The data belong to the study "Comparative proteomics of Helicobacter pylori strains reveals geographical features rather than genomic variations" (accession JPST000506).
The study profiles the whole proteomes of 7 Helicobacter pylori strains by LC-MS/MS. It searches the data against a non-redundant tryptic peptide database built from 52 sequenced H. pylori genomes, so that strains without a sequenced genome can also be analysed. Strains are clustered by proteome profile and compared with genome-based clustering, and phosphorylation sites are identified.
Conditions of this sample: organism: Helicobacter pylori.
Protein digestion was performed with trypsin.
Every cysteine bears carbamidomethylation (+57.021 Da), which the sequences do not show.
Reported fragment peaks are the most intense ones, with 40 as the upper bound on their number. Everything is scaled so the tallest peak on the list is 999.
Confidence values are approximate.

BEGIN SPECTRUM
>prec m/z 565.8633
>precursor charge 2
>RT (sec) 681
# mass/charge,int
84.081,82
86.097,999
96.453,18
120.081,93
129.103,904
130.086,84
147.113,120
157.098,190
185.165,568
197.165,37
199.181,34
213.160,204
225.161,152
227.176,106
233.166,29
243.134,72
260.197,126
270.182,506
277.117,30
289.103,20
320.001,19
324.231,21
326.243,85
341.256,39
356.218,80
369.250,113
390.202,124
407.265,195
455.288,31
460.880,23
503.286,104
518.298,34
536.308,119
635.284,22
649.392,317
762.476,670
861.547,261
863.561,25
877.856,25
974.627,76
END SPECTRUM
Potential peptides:
1. GVLVILEFLK [almost certain, 99%]
PTMs: none
Molecular formula: C56H95N11O13
Theoretical neutral mass: 1129.7111 Da
Error: +0.9 ppm
Backbone bonds with an ion: 8 of 9
Order taken from the database: G1-V2
Fragment assignments: 147.113 y1 | 260.197 y2 | 407.265 y3 | 536.308 y4 | 649.392 y5 | 762.476 y6 | 861.547 y7 | 974.627 y8 | 157.098 b2 | 270.182 b3 | 369.250 b4 | 130.086 y1-NH3 | 518.298 y4-H2O | 129.103 a2 | 341.256 a4 | 185.165 VL-CO internal | 199.181 IL-CO internal | 213.160 VL internal | 227.176 IL internal | 243.134 LE internal | 277.117 EF internal | 326.243 LVI internal | 356.218 ILE internal | 390.202 LEF internal | 455.288 VILE internal | 503.286 ILEF internal | 84.081 imm K-NH3 | 86.097 imm L/I | 120.081 imm F